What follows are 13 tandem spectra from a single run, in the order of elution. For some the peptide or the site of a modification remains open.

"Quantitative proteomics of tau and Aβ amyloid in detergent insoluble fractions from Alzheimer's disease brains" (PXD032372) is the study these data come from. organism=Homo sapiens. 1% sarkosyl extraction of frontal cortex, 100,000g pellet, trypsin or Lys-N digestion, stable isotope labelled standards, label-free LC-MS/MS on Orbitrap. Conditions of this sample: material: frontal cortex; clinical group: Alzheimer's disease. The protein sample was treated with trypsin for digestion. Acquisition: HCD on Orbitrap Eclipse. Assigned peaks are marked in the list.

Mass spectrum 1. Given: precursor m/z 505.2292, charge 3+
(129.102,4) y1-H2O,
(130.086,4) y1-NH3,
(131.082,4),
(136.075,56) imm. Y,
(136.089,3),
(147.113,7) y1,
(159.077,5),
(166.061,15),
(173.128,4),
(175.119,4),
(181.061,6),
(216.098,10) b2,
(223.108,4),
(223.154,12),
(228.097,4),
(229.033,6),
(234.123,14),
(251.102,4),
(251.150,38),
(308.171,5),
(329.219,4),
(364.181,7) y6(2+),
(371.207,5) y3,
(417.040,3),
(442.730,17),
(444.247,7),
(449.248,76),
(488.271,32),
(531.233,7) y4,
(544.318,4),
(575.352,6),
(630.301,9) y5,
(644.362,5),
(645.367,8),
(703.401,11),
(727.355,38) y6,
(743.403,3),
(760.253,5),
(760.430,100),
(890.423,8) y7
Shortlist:
1. SQSASYYPVC(+57.02)HSK	99%
Chemical formula: C65H96N18O22S
Theoretical neutral mass: 1512.6667 Da
Protein: Protein TANC2 (TANC2, Q9HCD6)
Protein positions: 1720-1732
Precursor neutral mass: 1512.666 Da

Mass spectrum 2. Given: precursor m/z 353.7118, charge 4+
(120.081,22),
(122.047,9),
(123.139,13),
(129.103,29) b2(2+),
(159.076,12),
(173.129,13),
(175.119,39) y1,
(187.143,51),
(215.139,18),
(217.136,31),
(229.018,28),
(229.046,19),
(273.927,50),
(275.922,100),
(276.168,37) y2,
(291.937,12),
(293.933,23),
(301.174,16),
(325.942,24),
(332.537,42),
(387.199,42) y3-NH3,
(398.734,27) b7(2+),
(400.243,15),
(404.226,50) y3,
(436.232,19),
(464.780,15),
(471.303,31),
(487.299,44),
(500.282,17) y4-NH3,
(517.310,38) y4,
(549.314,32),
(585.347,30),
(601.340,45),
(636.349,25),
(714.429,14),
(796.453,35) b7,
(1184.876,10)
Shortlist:
1. KKIEPEAVLQTR	99%
Chemical formula: C62H110N18O19
Theoretical neutral mass: 1410.8195 Da
Protein: Band 4.1-like protein 1 (EPB41L1, Q9H4G0)
Protein positions: 709-720
Precursor neutral mass: 1410.818 Da

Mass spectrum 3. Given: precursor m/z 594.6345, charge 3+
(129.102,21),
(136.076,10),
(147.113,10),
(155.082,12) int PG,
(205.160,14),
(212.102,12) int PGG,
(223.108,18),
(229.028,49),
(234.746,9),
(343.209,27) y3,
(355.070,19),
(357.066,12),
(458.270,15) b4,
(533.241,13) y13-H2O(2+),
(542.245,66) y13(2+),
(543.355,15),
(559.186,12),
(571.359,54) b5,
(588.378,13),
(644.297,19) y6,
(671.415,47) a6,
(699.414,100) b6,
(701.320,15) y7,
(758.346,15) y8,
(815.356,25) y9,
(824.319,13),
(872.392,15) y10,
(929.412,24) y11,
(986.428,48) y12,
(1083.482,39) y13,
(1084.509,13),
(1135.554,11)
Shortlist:
1. RTLSLQPGGGGGGGEDAPR	99%
Chemical formula: C72H120N26O27
Theoretical neutral mass: 1780.8816 Da
Protein: Adhesion G protein-coupled receptor B2 (ADGRB2, O60241)
Protein positions: 1357-1375
Precursor neutral mass: 1780.882 Da

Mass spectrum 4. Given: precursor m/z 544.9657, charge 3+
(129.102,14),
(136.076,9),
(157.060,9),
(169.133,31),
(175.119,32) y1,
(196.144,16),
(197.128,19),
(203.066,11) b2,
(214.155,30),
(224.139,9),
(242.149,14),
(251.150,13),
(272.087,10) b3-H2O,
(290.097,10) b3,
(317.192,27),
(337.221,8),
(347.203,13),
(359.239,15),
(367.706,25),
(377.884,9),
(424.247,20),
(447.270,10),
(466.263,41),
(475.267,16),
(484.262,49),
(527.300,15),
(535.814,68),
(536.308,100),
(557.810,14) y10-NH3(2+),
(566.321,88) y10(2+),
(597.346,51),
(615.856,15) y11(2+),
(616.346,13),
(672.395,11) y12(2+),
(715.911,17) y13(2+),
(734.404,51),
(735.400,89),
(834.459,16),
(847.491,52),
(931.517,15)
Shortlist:
1. SDSLVPGTHTPPIRR	90%
Chemical formula: C70H117N23O22
Theoretical neutral mass: 1631.8744 Da
Protein: Phosphatase and actin regulator 1 (PHACTR1, Q9C0D0)
Protein positions: 95-109
Precursor neutral mass: 1631.875 Da

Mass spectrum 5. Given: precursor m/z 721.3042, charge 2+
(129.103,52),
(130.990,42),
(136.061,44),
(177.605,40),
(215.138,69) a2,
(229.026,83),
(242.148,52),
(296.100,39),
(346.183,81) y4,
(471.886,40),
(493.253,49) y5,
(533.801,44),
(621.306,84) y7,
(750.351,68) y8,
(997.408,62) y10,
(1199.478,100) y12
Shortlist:
1. ELSDSC(+57.02)EGAFGGGR	90%
Chemical formula: C57H88N18O24S
Theoretical neutral mass: 1440.5940 Da
Protein: Serine/threonine-protein kinase WNK2 (WNK2, Q9Y3S1)
Protein positions: 1148-1161
Precursor neutral mass: 1440.594 Da

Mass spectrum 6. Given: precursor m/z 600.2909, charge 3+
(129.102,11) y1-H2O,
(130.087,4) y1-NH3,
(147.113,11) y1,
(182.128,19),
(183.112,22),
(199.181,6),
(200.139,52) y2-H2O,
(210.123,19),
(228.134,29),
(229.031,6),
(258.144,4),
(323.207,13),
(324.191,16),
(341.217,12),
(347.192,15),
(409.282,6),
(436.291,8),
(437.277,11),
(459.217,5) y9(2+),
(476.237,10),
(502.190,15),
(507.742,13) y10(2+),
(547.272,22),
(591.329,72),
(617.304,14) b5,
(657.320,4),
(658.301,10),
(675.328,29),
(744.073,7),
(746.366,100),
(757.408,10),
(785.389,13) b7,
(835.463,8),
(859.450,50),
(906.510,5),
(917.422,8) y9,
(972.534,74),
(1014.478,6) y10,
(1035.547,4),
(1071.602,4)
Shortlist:
1. RSEPFPAPPEDDAATAK	90%
Chemical formula: C78H119N21O28
Theoretical neutral mass: 1797.8533 Da
Protein: Katanin p80 WD40 repeat-containing subunit B1 (KATNB1, Q9BVA0)
Protein positions: 399-415
Precursor neutral mass: 1797.851 Da
Another precursor seems to contribute: QVLLAQAEAEK/2 at m/z 600.33, with 228.134 b2 | 341.217 b3 | 347.192 y3 | 476.237 y4 | 547.272 y5 | 675.328 y6 | 746.366 y7 | 859.450 y8 | 972.534 y9 | 1071.602 y10

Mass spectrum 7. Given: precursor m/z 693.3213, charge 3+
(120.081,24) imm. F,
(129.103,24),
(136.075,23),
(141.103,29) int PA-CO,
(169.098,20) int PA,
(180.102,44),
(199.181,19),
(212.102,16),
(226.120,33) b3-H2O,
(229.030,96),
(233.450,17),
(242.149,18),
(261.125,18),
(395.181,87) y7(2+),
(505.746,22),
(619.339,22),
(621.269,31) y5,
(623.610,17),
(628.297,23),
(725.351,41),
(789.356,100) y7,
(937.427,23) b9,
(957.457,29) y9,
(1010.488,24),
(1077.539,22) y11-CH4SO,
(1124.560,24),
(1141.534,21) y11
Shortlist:
1. ATAEFSTQTPSPAPASDM(+15.99)PR	60%
Precursor neutral mass: 2076.942 Da

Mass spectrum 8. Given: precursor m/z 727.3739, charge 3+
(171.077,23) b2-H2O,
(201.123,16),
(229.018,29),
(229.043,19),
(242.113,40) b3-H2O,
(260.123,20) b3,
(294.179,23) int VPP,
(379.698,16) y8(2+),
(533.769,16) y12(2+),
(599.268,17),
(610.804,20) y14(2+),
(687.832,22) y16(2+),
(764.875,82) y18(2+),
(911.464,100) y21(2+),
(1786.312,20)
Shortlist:
1. STAVPPVPGPGPGPGPGPGPGSTSR	90%
Chemical formula: C95H150N28O31
Theoretical neutral mass: 2179.1022 Da
Protein: Protein bassoon (BSN, Q9UPA5)
Protein positions: 54-78
Precursor neutral mass: 2179.100 Da

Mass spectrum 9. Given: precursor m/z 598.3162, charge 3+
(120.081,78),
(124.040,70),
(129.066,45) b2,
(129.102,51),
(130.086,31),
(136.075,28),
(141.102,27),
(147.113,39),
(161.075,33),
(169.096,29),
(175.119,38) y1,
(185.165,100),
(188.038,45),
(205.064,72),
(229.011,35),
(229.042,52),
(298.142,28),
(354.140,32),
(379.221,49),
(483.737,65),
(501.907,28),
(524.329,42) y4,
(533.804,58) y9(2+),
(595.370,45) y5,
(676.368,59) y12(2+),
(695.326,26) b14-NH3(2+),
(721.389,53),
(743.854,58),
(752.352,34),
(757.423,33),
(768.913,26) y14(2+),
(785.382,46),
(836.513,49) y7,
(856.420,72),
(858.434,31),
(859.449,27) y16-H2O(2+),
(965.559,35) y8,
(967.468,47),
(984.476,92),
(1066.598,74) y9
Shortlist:
1. GAQGQGEVTEQLAHLVR	99%
Chemical formula: C75H125N25O26
Theoretical neutral mass: 1791.9228 Da
Protein: Ubiquitin carboxyl-terminal hydrolase 31 (USP31, Q70CQ4)
Protein positions: 179-195
Precursor neutral mass: 1791.927 Da

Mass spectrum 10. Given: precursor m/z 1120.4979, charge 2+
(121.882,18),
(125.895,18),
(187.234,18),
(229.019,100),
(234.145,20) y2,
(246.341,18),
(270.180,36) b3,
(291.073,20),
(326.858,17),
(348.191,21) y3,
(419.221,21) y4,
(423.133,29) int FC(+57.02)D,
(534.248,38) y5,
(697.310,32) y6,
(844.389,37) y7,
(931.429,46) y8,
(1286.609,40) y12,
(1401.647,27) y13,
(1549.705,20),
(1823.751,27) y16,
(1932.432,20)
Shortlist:
1. IGVFC(+57.02)DFDGGQLSFYDANSK	99%
Chemical formula: C100H142N24O33S
Theoretical neutral mass: 2238.9892 Da
Protein: FSD1-like protein (FSD1L, Q9BXM9)
Protein positions: 451-470
Precursor neutral mass: 2238.981 Da

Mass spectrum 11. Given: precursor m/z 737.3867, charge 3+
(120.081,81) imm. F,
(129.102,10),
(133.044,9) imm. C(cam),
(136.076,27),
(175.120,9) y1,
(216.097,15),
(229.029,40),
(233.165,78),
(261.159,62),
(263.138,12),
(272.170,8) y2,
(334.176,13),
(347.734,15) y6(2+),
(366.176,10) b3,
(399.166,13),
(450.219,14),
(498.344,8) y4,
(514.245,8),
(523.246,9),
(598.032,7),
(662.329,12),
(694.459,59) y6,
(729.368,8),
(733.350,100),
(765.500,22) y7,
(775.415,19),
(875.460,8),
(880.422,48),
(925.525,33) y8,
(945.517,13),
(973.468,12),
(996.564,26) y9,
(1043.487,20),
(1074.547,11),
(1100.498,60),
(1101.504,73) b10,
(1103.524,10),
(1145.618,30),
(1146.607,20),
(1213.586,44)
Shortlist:
1. DLHFPESFAGIAC(+57.02)APVLLPR	90%
Chemical formula: C102H156N26O27S
Theoretical neutral mass: 2209.1354 Da
Protein: Kelch-like protein 26 (KLHL26, Q53HC5)
Protein positions: 591-610
Precursor neutral mass: 2209.138 Da

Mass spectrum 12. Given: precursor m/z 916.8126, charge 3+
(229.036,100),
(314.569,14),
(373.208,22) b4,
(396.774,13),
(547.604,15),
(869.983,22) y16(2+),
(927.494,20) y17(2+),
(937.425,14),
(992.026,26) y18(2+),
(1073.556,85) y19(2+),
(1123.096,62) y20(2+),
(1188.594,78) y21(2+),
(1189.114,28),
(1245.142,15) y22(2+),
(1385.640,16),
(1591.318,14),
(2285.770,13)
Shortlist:
1. SATLMVYEDVVQIVSGFQGARPQPR	90%
Chemical formula: C121H194N34O37S
Theoretical neutral mass: 2747.4065 Da
Protein: Protein FAM171A1 (FAM171A1, Q5VUB5)
Protein positions: 122-146
Precursor neutral mass: 2747.416 Da

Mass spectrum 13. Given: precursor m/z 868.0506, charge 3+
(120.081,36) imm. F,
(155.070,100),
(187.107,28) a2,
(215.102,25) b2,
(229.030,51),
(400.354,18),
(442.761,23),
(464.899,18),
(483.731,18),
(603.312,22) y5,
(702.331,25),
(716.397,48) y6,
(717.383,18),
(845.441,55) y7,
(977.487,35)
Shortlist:
1. DVLDC(+57.02)VVDEMDFSTMELDEALR	60%
Precursor neutral mass: 2601.130 Da